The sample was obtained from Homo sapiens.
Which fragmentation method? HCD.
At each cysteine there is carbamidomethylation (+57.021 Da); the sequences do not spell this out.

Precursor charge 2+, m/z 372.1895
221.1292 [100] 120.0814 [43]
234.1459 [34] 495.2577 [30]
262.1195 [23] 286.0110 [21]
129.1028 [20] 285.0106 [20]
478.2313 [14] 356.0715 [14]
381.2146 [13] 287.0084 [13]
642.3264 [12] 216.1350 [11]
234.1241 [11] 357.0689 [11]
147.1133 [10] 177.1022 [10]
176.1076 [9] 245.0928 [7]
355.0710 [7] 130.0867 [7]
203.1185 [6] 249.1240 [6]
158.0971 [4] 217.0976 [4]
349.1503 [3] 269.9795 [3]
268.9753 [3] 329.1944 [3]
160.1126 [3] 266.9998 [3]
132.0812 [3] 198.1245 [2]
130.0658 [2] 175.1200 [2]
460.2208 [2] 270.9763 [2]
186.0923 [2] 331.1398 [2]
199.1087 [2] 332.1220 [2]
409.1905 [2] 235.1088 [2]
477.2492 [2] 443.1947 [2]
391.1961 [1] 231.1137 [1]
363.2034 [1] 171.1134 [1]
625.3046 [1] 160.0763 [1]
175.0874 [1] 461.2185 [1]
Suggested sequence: TFNFSK
Confidence: 0.99
Other candidates: none close
Mods: none
Chemical formula: C35H50N8O10
Precursor mass error: -0.7 ppm
Cleavages seen: 5 of 5
Observed mass: 742.364 Da
Matched peaks: 147.1133 y1 +K; 234.1459 y2 +S; 381.2146 y3 +F; 495.2577 y4 +N; 642.3264 y5 +F; 249.1240 b2 +TF; 129.1028 y1-H2O; 130.0867 y1-NH3; 216.1350 y2-H2O; 363.2034 y3-H2O; 477.2492 y4-H2O; 478.2313 y4-NH3; 625.3046 y5-NH3; 231.1137 b2-H2O; 221.1292 a2; 217.0976 internal FS-H2O; 234.1241 internal FN-CO; 235.1088 internal FS; 262.1195 internal FN; 331.1398 internal NFS-H2O; 349.1503 internal NFS; 409.1905 internal FNF; 120.0814 imm. F